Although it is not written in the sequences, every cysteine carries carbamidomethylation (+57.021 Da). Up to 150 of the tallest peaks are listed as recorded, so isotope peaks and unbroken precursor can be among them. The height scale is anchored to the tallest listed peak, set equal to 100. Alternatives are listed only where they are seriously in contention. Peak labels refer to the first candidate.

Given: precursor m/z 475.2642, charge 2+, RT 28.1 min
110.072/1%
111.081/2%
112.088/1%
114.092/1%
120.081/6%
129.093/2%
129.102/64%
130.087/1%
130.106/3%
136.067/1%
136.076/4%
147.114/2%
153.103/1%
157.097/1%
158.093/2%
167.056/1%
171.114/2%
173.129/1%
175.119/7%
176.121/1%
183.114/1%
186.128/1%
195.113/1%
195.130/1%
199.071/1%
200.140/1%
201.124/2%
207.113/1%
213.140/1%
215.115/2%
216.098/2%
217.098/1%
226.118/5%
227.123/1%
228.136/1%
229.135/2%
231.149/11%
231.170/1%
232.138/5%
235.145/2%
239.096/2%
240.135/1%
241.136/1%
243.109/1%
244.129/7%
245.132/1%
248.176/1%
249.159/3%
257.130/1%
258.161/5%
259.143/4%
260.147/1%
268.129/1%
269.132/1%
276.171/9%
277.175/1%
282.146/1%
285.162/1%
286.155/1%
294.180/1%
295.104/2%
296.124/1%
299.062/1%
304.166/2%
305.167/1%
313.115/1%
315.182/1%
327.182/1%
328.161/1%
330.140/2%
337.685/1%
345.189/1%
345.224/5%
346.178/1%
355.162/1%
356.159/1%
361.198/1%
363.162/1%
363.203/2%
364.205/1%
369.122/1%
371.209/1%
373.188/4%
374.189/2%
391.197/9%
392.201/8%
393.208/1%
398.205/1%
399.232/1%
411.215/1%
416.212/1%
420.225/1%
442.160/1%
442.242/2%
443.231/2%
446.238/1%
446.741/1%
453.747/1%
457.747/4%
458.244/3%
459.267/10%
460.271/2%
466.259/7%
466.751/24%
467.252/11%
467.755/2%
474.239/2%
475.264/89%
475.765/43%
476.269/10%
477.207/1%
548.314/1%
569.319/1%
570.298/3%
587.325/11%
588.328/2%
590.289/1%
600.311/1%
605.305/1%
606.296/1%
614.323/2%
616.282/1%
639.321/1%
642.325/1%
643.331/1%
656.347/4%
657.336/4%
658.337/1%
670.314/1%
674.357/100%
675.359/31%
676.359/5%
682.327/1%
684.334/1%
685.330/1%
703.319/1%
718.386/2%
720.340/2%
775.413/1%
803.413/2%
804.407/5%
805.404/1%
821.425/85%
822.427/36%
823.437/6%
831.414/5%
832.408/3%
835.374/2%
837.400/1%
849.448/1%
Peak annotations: 175.119 y1, 232.138 y2, 345.224 y3, 459.267 y4, 587.325 y5, 674.357 y6, 337.685 y6^2, 821.425 y7, 411.215 y7^2, 276.171 b2, 363.203 b3, 605.305 b5, 718.386 b6, 775.413 b7, 158.093 y1-17, 215.115 y2-17, 442.242 y4-17, 570.298 y5-17, 656.347 y6-18, 657.336 y6-17, 803.413 y7-18, 804.407 y7-17, 258.161 b2-18, 259.143 b2-17, 345.189 b3-18, 346.178 b3-17, 248.176 a2, 466.259 p-18^2, 466.751 p-17^2, 475.264 p^2, 171.114 int IG, 200.140 int NI-28, 216.098 int SQ, 228.136 int NI, 243.109 int QN, 330.140 int SQN, 477.207 int FSQN, 112.088 Imm-R-17, 120.081 Imm-F, 176.121 y1 13C, 260.147 b2-17 13C, 277.175 b2 13C, 364.205 b3 13C, 460.271 y4 13C, 467.252 p-17^2 13C, 467.755 p-17^2 13C2, 475.765 p^2 13C, 476.269 p^2 13C2, 588.328 y5 13C, 658.337 y6-17 13C, 675.359 y6 13C, 676.359 y6 13C2, 805.404 y7-17 13C, 822.427 y7 13C, 823.437 y7 13C2
Best hit: KFSQNIGR (0.99)
Modified residues: none
Formula: C41H68N14O12
Calculated monoisotopic mass: 948.5141 Da
Error: -0.3 ppm
Backbone bonds with an ion: 7 of 7
From protein: MRG/MORF4L-binding protein (MRGBP, Q9NV56)
Residues: 63-70
Order not shown by the fragments: none

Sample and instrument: Taxonomy: Homo sapiens. Fragmented by HCD.